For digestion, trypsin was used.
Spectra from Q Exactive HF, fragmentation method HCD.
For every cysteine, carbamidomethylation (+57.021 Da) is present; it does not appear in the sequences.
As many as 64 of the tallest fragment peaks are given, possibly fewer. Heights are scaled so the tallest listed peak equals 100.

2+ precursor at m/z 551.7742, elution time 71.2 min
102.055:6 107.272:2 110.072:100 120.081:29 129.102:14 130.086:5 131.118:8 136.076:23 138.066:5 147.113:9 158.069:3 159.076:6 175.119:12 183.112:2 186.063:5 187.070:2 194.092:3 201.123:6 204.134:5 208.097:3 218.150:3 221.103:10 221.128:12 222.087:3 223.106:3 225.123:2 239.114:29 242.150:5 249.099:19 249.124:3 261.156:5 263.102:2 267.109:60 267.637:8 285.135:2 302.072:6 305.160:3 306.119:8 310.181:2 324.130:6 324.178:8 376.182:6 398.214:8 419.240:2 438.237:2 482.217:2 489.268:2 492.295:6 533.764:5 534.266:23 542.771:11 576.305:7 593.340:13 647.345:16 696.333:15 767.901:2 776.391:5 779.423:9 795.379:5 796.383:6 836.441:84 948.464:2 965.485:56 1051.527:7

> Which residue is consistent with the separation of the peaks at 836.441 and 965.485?
Taking the difference yields 129.044, in agreement with glutamate (E), residue mass 129.043.

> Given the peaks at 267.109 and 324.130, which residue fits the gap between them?
That is a gap of 57.021, so it matches glycine (G) (residue mass 57.021).

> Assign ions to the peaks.
m/z 102.055: Imm-E
m/z 110.072: Imm-H
m/z 120.081: Imm-F
m/z 159.076: internal TG
m/z 175.119: y1
m/z 187.070: internal EG
m/z 239.114: a2
m/z 249.099: b2-H2O
m/z 267.109: b2
m/z 305.160: y2-NH3
m/z 306.119: b3-H2O
m/z 324.130: b3
m/z 492.295: y4
m/z 542.771: prec-H2O²⁺
m/z 593.340: y5
m/z 779.423: y6
m/z 836.441: y7
m/z 948.464: y8-NH3
m/z 965.485: y8

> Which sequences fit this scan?
HEGWTGLFR
Probability correct: 99%